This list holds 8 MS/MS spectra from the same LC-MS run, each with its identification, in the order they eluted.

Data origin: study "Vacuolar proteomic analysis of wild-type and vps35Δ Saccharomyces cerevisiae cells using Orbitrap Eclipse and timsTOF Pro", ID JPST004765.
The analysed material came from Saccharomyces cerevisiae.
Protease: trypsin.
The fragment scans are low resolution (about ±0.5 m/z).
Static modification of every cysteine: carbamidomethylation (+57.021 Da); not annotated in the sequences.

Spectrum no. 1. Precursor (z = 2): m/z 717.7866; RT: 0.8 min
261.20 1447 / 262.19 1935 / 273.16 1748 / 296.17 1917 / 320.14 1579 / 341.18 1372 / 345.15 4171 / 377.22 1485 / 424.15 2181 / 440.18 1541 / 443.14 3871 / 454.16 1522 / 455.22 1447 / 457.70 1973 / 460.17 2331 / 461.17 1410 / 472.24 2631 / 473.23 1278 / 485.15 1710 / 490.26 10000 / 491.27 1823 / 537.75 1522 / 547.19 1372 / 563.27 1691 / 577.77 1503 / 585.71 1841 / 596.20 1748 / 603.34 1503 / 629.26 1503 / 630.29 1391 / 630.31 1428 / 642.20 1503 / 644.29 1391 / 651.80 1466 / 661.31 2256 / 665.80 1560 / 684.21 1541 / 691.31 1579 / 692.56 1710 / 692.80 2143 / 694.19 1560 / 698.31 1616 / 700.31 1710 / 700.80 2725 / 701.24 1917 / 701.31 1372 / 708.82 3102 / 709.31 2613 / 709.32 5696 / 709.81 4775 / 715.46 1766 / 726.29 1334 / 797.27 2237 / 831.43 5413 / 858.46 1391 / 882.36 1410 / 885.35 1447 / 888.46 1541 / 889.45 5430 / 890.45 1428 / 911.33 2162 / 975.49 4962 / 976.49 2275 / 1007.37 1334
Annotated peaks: y4 at 490.26, y7 at 831.43, y9 at 975.49, b3 at 345.15, b4-NH3 at 443.14, precursor-H2O++ at 708.82, y4-H2O at 472.24, b4 at 460.17, y9 isotope at 976.49, b7-NH3 at 701.24, y4 isotope at 491.27, y6-NH3 or b7-H2O at 700.31, y8 at 888.46, y5 at 603.34, y2 at 261.20, b5 at 547.19
Best match: NDDDSGNNLDNNK (confident)
Elemental formula: C53H83N19O28
Protein: Sterol esterase 2 (YEH2, Q07950)
Neutral mass: 1433.559 Da
Order not fixed by the main ion series: N1-D3, D10-N11, N12-K13

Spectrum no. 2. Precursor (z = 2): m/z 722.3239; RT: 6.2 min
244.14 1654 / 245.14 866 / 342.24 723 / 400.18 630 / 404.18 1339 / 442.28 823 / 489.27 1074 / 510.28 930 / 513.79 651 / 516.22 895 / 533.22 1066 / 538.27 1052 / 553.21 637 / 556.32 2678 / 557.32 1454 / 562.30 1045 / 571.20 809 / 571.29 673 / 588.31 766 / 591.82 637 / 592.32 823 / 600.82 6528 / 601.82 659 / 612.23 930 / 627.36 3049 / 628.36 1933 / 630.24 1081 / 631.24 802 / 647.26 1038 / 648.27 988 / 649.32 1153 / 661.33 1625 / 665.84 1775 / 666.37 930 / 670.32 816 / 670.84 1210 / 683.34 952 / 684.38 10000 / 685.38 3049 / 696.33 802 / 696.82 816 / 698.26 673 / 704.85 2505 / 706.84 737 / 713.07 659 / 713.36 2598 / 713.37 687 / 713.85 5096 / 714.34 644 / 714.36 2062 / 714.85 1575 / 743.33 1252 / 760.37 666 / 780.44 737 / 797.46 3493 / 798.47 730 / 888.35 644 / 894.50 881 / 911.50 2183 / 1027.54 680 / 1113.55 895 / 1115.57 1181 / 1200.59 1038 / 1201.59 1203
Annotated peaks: y7 at 684.38, y12++ at 600.82, y8 at 797.46, y6 at 627.36, y7 isotope at 685.38, y5 at 556.32, precursor-H2O++ at 713.36, y9 at 911.50, b2 at 244.14, b7-NH3 at 743.33, b13++ at 649.32, b6-NH3 at 630.24, b5 at 533.22, y5-H2O at 538.27, b6 at 647.26, y12 at 1200.59, y7-H2O at 666.37, b5-NH3 at 516.22, y11 at 1113.55, y9-NH3 at 894.50, y4 at 442.28, y8-NH3 at 780.44, y8 isotope at 798.47, b7 at 760.37, y10++ at 513.79, b9 at 888.35, y12-H2O++ at 591.82, b4-H2O at 400.18
Best match: NESSDNIGANTGHK (confident)
Elemental formula: C56H90N20O25
Protein: General amino acid permease AGP1 (AGP1, P25376)
Neutral mass: 1442.633 Da
Order not fixed by the main ion series: N1-E2, T11-H13

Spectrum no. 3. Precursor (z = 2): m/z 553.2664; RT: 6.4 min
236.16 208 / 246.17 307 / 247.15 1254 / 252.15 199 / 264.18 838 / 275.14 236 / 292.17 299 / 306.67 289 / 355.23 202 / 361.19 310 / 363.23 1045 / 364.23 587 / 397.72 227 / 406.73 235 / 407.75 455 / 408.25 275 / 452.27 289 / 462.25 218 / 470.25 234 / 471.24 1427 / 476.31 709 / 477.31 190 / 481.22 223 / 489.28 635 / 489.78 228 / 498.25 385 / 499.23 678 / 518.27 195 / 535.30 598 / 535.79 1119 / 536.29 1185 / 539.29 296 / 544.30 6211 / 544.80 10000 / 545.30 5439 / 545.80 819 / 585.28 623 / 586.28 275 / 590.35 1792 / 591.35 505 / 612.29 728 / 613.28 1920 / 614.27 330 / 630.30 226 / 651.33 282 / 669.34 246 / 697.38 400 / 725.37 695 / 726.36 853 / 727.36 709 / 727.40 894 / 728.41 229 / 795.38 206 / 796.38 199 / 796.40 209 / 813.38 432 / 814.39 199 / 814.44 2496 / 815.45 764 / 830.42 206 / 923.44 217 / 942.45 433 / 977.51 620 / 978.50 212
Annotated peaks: precursor-H2O++ at 544.30, y7 at 814.44, b5-NH3 at 613.28, y5 at 590.35, b8-H2O++ at 471.24, y3 at 363.23, y6 at 727.40, b6-NH3 at 726.36, a2 at 264.18, y7 isotope at 815.45, b5-H2O at 612.29, y4 at 476.31, b6-H2O at 725.37, b4-NH3 at 499.23, y8++ at 489.28, y8 at 977.51, y5 isotope at 591.35, b8-NH3 at 942.45, b7-NH3 at 813.38, b4-H2O at 498.25, b5-NH3 isotope at 614.27, b3-H2O at 361.19, b2 at 292.17, b2-NH3 at 275.14, y6 isotope at 728.41, b5 at 630.30, y8 isotope at 978.50, y7-H2O at 796.40, b7 at 830.42, y4 isotope at 477.31
Best match: QYSHNLSEK (confident)
Elemental formula: C47H72N14O17
Protein: Vacuolar protein sorting-associated protein 30 (VPS30, Q02948)
Neutral mass: 1104.518 Da
Order not fixed by the main ion series: E8-K9

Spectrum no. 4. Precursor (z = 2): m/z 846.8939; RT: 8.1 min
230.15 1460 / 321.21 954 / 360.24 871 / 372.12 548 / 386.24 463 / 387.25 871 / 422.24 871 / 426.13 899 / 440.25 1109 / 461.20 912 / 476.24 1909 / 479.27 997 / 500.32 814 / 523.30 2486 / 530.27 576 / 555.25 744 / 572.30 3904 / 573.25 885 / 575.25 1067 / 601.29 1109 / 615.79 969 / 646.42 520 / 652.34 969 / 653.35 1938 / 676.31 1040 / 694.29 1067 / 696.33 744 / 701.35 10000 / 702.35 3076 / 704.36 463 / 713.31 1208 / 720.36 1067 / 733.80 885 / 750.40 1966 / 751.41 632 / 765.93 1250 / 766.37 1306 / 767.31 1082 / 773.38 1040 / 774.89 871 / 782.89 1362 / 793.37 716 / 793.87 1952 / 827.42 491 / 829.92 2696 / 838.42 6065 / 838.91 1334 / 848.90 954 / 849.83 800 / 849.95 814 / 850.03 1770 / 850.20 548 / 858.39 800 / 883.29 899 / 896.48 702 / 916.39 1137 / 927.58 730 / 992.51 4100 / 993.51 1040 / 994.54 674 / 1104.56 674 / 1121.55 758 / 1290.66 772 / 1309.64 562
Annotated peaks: b6 at 701.35, y7 at 838.42, y9 at 992.51, b5 at 572.30, b6 isotope at 702.35, y4 at 523.30, y14++ at 782.89, b4-NH3 at 440.25, y9 isotope at 993.51, y5 at 652.34, b5 isotope at 573.25, y3 at 360.24, y12-NH3 at 1290.66, y10 at 1121.55, b5-NH3 at 555.25, y10-NH3 at 1104.56, y6 at 751.41, a8 at 827.42, b3 at 386.24
Best match: KQEADEPGSVEYNAR (confident)
Elemental formula: C70H109N21O28
Protein: Target of rapamycin complex 1 subunit KOG1 (KOG1, P38873)
Neutral mass: 1691.773 Da
Order not fixed by the main ion series: Q2-E3, A4-D5, P7-G8, N13-R15

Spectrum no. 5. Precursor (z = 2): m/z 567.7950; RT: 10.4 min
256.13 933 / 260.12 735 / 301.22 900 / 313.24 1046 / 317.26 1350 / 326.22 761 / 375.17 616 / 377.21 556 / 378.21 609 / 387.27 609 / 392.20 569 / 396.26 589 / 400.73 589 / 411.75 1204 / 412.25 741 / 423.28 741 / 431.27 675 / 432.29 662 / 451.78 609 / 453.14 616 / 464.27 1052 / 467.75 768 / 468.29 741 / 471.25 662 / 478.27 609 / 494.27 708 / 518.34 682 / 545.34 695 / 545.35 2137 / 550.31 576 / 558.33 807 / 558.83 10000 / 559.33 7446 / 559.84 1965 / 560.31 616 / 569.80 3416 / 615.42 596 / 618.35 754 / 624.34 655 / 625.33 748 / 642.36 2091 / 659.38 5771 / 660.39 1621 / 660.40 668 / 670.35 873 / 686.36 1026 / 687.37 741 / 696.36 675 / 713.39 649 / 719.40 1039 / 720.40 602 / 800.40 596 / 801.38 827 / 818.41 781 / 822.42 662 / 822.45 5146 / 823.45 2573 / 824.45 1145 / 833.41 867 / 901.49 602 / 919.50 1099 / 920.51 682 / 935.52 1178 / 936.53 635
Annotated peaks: precursor-H2O++ at 558.83, y6 at 659.38, y7 at 822.45, y7 isotope at 823.45, y5 at 545.35, y6-NH3 at 642.36, y6 isotope at 660.39, y3 at 317.26, y7++ at 411.75, y8 at 935.52, b3 at 313.24, b6-H2O at 686.36, b7-NH3 at 801.38, b7 at 818.41, y8++ at 468.29, y4 at 431.27, y8 isotope at 936.53, b7-H2O at 800.40
Best match: QALYNNNLGK (confident)
Elemental formula: C49H79N15O16
Protein: SWIRM domain-containing protein FUN19 (FUN19, P28003)
Neutral mass: 1133.575 Da
Order not fixed by the main ion series: Q1-A2, L8-K10

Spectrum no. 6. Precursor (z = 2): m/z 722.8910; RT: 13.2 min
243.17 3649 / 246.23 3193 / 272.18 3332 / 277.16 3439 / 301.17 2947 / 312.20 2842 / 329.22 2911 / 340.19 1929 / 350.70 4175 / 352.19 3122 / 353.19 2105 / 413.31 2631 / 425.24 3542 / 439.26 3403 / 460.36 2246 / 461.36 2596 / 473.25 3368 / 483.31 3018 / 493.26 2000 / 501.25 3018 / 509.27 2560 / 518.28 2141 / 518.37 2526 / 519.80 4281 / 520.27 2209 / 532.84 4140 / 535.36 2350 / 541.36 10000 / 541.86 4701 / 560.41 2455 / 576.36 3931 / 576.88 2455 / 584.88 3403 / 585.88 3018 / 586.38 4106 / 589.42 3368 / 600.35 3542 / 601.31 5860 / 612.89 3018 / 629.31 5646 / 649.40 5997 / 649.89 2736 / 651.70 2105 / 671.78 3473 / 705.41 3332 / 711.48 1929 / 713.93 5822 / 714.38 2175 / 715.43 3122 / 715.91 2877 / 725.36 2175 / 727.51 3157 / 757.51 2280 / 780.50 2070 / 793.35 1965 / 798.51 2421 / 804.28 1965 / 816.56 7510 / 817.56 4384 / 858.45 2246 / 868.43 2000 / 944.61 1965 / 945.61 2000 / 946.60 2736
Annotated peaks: y8 at 816.56, y12++ at 649.40, precursor-H2O++ at 713.93, b5 at 629.31, y8 isotope at 817.56, b2 at 277.16, y11++ at 584.88, y2 at 246.23, b4-H2O at 483.31, b4 at 501.25, y3-H2O at 329.22, y8-H2O at 798.51, y4 at 460.36, b8-H2O at 868.43, y9 at 944.61
Best match: FESHQASVVLTVK (confident)
Elemental formula: C65H105N17O20
Protein: Suppressor of yeast profilin deletion (SYP1, P25623)
Neutral mass: 1443.767 Da
Order not fixed by the main ion series: S3-H4, A6-V9, L10-T11, V12-K13

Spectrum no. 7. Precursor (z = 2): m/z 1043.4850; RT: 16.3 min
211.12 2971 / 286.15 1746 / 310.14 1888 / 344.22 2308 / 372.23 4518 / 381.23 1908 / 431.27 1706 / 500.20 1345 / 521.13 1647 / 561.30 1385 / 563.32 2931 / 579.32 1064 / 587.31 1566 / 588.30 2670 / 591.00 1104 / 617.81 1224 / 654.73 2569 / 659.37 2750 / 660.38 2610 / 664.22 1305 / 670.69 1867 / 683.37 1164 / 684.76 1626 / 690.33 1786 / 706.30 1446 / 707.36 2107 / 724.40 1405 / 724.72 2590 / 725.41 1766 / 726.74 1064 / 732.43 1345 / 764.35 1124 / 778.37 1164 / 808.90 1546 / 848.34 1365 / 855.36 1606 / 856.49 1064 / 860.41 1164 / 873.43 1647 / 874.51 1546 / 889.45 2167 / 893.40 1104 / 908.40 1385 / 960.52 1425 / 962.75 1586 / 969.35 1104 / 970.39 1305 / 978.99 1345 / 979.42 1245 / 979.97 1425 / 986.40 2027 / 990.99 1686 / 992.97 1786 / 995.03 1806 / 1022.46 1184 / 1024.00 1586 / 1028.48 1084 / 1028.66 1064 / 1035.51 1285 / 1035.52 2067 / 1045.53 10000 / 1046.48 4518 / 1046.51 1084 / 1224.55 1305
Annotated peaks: b3 at 372.23, y4 at 563.32, b6 at 659.37, a3 at 344.22, b8 at 873.43, b8-H2O at 855.36, b9 at 960.52, a7 or y6-NH3 at 732.43, y8 at 979.42
Best match: KQDTSVTISFDDGETWEK (probable)
Elemental formula: C90H136N22O35
Protein: Vacuolar protein sorting/targeting protein VPS10 (PEP1, P32319)
Neutral mass: 2084.955 Da
Order not fixed by the main ion series: K1-D3, T4-V6, T7-I8, D11-E14, T15-K18

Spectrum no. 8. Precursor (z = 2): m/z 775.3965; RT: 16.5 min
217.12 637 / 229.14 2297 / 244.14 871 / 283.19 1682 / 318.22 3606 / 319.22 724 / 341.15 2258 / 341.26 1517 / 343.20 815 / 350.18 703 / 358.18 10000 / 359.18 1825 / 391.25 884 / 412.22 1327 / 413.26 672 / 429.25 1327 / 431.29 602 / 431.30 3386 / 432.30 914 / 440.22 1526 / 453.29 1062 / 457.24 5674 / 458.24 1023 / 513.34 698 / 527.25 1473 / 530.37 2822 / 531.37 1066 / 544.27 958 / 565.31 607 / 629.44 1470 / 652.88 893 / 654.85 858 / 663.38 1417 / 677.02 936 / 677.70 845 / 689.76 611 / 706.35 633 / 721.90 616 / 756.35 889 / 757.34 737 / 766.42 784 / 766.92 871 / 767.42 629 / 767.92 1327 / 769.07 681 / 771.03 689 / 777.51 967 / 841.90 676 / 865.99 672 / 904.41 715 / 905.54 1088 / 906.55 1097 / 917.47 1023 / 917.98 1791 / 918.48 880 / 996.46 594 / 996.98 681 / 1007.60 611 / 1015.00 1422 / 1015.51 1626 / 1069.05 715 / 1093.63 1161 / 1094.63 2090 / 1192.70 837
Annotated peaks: b3 at 358.18, b4 at 457.24, y3 at 318.22, y4 at 431.30, y5 at 530.37, b2 at 229.14, b3-NH3 at 341.15, b3 isotope at 359.18, b4-NH3 at 440.22, b5-NH3 at 527.25, y6 at 629.44, a4 at 429.25, y10 at 1093.63, y8 at 905.54, y5 isotope at 531.37, y8++ at 453.29, b4 isotope at 458.24, b5 at 544.27, y4 isotope at 432.30, b7-H2O at 756.35, y11 at 1192.70, precursor-H2O++ at 766.42, b8-NH3 at 904.41, y5-NH3 at 513.34
Best match: NNEVSTEFVVINGK (confident)
Elemental formula: C67H108N18O24
Protein: Chitin synthase 3 (CHS3, P29465)
Neutral mass: 1548.778 Da
Order not fixed by the main ion series: E7-F8, N12-K14